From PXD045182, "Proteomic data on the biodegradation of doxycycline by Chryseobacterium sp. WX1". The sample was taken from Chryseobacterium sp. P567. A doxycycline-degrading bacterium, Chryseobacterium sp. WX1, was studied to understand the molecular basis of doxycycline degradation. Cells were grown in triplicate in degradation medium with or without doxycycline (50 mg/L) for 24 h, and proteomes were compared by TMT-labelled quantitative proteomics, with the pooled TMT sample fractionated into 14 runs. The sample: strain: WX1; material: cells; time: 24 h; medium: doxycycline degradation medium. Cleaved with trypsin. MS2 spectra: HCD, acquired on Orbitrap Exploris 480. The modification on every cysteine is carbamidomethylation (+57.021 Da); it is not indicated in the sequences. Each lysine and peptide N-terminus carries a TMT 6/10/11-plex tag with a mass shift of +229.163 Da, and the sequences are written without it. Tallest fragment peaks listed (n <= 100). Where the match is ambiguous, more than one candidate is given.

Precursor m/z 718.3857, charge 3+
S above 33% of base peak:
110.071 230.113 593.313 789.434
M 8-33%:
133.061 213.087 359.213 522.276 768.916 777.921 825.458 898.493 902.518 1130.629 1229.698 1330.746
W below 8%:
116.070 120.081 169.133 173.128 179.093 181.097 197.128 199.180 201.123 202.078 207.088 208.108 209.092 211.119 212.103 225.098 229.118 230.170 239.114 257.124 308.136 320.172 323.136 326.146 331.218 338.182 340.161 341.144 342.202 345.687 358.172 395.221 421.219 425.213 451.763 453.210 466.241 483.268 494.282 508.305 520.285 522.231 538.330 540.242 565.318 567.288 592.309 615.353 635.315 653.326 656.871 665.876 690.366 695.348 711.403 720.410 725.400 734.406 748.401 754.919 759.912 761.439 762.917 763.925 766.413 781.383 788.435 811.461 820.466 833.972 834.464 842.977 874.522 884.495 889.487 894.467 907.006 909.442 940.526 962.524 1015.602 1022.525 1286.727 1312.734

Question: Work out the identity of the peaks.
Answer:
133.061  y1
230.113  y2
358.172  y3
359.213  b1
522.276  b2
593.313  b3
690.366  b4
789.434  b5
902.518  b6
1015.602  b7
1130.629  b8
1229.698  b9
1330.746  b10
734.406  b11²⁺
777.921  b12²⁺
834.464  b13²⁺
898.493  b14²⁺
962.524  b15²⁺
212.103  y2-H2O
213.087  y2-NH3
340.161  y3-H2O
341.144  y3-NH3
1312.734  b10-H2O
725.400  b11-H2O²⁺
768.916  b12-H2O²⁺
825.458  b13-H2O²⁺
889.487  b14-H2O²⁺
331.218  a1
494.282  a2
565.318  a3
761.439  a5
874.522  a6
169.133  internal-PV-CO
173.128  internal-VT-CO
197.128  internal-PV
201.123  internal-VT
207.088  internal-HS-H2O
211.119  internal-TH-CO
225.098  internal-HS
229.118  internal-LD
239.114  internal-TH
257.124  internal-QQ
308.136  internal-THS-H2O
320.172  internal-VTH-H2O
326.146  internal-THS
338.182  internal-VTH
342.202  internal-ILD
425.213  internal-VTHS
453.210  internal-DVTH
466.241  internal-HSLQ
110.071  imm(H)
230.170  tag ion

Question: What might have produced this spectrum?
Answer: EYAPVILDVTHSLQQPN (99%)

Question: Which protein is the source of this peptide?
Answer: 3-deoxy-8-phosphooctulonate synthase (EG352_03935, A0AAD0YUP7, Chryseobacterium indologenes), residues 186 to 202 (other genes whose proteins hold it: 2).

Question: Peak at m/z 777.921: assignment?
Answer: The signal at m/z 777.921 corresponds to b12²⁺, namely the first 12 residues (EYAPVILDVTHS), charge 2+.